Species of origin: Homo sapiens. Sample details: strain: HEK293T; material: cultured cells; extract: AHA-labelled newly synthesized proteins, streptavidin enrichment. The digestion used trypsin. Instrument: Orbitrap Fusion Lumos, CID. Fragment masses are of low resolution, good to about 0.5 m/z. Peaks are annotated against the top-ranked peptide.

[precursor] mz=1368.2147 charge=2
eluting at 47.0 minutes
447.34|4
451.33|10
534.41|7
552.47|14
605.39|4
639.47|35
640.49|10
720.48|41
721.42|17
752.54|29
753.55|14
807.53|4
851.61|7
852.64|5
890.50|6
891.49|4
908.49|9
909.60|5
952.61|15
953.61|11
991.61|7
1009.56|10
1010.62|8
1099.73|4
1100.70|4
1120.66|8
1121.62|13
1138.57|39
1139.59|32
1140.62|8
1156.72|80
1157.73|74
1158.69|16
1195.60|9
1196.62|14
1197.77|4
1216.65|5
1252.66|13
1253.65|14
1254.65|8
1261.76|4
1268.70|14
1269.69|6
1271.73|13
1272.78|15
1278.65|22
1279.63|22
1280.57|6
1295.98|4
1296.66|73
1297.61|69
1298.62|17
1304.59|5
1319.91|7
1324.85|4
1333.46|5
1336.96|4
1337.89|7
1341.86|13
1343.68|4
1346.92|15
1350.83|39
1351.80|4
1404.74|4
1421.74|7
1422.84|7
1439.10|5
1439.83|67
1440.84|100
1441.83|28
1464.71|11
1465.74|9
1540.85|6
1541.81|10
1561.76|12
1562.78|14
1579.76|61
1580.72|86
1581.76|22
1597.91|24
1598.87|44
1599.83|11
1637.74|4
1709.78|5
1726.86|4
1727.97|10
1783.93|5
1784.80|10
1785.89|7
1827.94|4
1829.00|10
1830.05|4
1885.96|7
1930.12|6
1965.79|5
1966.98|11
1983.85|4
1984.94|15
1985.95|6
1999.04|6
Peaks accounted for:
y1 +K(tmtpro): 451.33
y2 +T: 552.47
y3 +S: 639.47
y4 +L: 752.54
y5 +V: 851.61
y6 +T: 952.61
y7 +F: 1099.73
y8 +G: 1156.72
y9 +D: 1271.73
y11 +PA: 1439.83
y12 +T: 1540.85
y13 +G: 1597.91
y14 +E: 1726.86
y15 +T: 1827.94
b2 +(tmtpro)-AA: 447.34
b4 +SA: 605.39
b6 +DS: 807.53
b7 +T: 908.49
b8 +T: 1009.56
b9 +E: 1138.57
b10 +G: 1195.60
b11 +T: 1296.66
b13 +PA: 1464.71
b14 +D: 1579.76
b16 +GF: 1783.93
b18 +TV: 1983.85
y9-H2O: 1253.65
y10-H2O: 1324.85
y11-H2O: 1421.74
y11-NH3: 1422.84
y17-NH3: 1999.04
b7-H2O: 890.50
b8-H2O: 991.61
b9-H2O: 1120.66
b11-H2O: 1278.65
b14-H2O: 1561.76
a11: 1268.70
b5 or y11 2+: 720.48
y3 M+1: 640.49
y4 M+1: 753.55
b7 M+1: 909.60
y6 M+1: 953.61
b8 M+1: 1010.62
b9 M+1: 1139.59
y9-H2O M+1: 1254.65
b11 M+1: 1297.61
b13 M+1: 1465.74
Peptide call: (tmtpro)-AASADSTTEGTPADGFTVLSTK(tmtpro) (0.99)
PTMs: a TMTpro tag on the N-terminus and a TMTpro tag on K22
Mass error: -0.4 ppm
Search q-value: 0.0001
Protein match: Core histone macro-H2A.1 (MACROH2A1, O75367)
Protein's organism: Homo sapiens
Residues the ladder does not order: A1-A2, S3-A4, D5-S6, P12-A13